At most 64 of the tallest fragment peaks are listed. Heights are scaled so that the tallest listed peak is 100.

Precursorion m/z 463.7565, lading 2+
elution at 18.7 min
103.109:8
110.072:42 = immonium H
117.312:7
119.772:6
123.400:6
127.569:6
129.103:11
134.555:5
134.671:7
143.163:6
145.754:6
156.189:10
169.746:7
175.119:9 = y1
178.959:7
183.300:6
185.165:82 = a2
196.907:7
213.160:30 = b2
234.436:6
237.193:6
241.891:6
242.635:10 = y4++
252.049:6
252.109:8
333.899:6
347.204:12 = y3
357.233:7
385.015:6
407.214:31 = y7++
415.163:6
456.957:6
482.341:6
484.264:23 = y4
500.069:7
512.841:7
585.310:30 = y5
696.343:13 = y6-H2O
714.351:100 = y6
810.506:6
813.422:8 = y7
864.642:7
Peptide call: LVETHATR (0.99)
Chemical formula: C39H67N13O13
Matched intensity: 66%
Bond coverage: 6 of 7
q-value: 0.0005
Species: Homo sapiens
Measured neutral mass: 925.498 Da

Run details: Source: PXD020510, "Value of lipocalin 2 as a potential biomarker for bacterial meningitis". Source species: Homo sapiens. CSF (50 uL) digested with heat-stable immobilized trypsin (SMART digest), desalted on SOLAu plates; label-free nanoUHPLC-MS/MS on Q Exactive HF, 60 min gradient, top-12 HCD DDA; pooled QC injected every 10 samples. Sample details: material: cerebrospinal fluid. Protease for the digest: trypsin. Note that the instrument was Q Exactive HF.